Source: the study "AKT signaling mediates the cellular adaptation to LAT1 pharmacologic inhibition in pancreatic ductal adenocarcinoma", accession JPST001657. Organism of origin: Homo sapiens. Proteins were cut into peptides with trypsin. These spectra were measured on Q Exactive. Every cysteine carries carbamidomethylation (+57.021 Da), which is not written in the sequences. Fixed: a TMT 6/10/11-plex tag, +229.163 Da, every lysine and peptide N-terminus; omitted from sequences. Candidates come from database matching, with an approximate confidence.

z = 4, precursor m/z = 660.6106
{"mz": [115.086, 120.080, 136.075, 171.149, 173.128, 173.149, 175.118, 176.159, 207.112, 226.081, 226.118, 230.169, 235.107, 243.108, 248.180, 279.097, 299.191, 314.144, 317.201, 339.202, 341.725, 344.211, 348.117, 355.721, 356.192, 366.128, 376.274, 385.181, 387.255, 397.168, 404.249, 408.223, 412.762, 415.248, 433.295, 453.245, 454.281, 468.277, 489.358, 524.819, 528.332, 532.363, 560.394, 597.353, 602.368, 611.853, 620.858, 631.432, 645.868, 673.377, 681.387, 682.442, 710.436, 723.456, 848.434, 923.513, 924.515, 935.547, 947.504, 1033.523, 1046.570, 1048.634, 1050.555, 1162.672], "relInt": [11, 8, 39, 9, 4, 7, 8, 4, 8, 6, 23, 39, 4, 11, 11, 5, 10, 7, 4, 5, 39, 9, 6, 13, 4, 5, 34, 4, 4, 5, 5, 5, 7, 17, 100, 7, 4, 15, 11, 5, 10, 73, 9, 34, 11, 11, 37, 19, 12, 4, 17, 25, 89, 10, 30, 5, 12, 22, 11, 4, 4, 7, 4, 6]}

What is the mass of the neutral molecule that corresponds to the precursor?
Applying (m/z − 1.00728) × 4 yields 2638.413 Da.

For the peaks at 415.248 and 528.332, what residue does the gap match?
The residue mass of leucine or isoleucine (L/I) is 113.084, which matches the gap of 113.084.

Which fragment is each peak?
{"136.075": "immonium Y", "207.112": "internal-AY-CO", "226.118": "internal-PQ", "230.169": "whole tag", "235.107": "internal-AY", "243.108": "internal-NQ", "279.097": "internal-YD", "314.144": "internal-NQA", "339.202": "internal-LPQ", "344.211": "b1", "348.117": "internal-YDS-H2O", "356.192": "internal-QLN", "366.128": "internal-YDS", "376.274": "y1", "385.181": "internal-NQAA", "387.255": "a2", "415.248": "b2", "433.295": "y2", "453.245": "internal-PQLN", "528.332": "b3", "532.363": "y3", "597.353": "b4-H3PO4", "631.432": "y4", "681.387": "y11-H2O 2+", "710.436": "b5-H3PO4", "935.547": "b7-H3PO4", "1033.523": "b7", "1048.634": "b8-H3PO4", "1162.672": "b9-H3PO4"}

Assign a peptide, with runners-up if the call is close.
NAIS[Phospho]LPQLNQAAYDSLVVGK - secure

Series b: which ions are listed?
b1, b2, b3 and b7.

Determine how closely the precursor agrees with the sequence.
With a calculated m/z of 660.6107, the error comes to -0.2 ppm.

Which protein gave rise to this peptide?
Cdc42 effector protein 1 (CDC42EP1, Q00587), residues 118 to 137.